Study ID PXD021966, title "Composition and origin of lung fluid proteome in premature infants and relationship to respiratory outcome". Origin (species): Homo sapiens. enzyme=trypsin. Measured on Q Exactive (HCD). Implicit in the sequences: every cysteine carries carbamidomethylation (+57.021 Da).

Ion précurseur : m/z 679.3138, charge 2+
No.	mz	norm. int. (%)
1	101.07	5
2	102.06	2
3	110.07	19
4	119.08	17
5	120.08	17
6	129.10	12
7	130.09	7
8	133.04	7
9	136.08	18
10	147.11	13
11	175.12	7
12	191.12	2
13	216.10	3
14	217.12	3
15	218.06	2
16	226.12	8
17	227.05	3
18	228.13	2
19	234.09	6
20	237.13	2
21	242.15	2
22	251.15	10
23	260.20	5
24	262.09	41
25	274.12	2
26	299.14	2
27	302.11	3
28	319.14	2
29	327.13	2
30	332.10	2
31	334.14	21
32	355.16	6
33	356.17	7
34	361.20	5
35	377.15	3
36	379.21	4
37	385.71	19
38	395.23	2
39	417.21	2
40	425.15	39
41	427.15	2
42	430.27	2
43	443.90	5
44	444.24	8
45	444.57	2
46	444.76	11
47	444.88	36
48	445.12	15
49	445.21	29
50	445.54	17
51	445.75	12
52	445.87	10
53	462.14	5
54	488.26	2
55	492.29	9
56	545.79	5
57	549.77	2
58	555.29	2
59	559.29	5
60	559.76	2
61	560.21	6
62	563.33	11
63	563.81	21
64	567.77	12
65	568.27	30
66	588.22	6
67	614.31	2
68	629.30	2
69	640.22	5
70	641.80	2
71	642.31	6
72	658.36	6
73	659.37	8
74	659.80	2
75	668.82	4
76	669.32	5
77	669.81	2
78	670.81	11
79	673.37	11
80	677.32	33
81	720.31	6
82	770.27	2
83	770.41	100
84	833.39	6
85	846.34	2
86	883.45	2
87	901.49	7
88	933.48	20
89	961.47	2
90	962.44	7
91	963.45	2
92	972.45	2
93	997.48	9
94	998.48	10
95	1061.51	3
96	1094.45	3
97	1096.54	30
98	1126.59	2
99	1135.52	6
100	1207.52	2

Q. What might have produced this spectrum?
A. TCYYPPTSVNR, probability 98%

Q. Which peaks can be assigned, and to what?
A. C(cam) immonium (133.04); Y immonium (136.08); y1 (175.12); a2 (234.09); b2 (262.09); y7^2 (385.71); b3 (425.15); a4 (560.21); b4 (588.22); y6 (673.37); y7 (770.41); y8 (933.48); y9 (1096.54)

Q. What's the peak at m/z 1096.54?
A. The m/z 1096.54 peak is y9, meaning the last 9 residues (YYPPTSVNR), charge 1+.

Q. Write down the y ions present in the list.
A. y1, y6, y7, y8 and y9.